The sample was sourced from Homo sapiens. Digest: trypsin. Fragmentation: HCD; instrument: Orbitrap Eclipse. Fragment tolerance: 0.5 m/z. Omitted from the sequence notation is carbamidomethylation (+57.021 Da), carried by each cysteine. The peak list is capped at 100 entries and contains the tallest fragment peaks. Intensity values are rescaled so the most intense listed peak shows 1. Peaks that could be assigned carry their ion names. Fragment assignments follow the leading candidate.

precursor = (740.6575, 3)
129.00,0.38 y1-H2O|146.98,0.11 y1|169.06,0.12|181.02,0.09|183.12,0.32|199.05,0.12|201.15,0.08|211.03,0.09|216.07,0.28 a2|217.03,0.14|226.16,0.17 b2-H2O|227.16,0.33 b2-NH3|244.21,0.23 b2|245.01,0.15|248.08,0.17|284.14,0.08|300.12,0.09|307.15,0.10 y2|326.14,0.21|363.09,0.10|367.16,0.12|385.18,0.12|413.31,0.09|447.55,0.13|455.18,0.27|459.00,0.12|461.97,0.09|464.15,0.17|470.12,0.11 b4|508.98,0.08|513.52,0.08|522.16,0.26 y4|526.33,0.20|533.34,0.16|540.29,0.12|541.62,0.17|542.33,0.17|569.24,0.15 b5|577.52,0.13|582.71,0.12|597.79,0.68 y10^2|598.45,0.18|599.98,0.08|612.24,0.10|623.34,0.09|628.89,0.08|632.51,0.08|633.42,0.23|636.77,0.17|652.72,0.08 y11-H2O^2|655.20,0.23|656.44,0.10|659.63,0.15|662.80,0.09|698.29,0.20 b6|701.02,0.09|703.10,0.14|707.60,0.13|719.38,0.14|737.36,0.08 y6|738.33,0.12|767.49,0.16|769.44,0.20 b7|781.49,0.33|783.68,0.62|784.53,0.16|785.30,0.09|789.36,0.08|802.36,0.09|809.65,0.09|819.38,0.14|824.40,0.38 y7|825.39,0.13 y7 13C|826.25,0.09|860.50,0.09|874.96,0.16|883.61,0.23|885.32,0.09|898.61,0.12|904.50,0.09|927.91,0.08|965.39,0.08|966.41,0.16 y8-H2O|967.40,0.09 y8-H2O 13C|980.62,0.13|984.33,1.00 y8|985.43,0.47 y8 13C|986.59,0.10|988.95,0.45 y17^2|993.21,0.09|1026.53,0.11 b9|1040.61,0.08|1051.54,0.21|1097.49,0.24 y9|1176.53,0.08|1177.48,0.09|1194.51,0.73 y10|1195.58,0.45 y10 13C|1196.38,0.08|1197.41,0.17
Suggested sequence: NEPEVEAEQPLCSSQSQCK (0.99)
Formula: C88H142N26O37S2
Calculated mass: 2218.9471 Da
Precursor mass error: +1.6 ppm
Matched intensity: 43%
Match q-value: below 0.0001
Organism: Homo sapiens
Observed mass: 2218.951 Da
Order not fixed by the main ion series: N1-E2, P3-E4, E8-Q9, S14-Q15, S16-Q17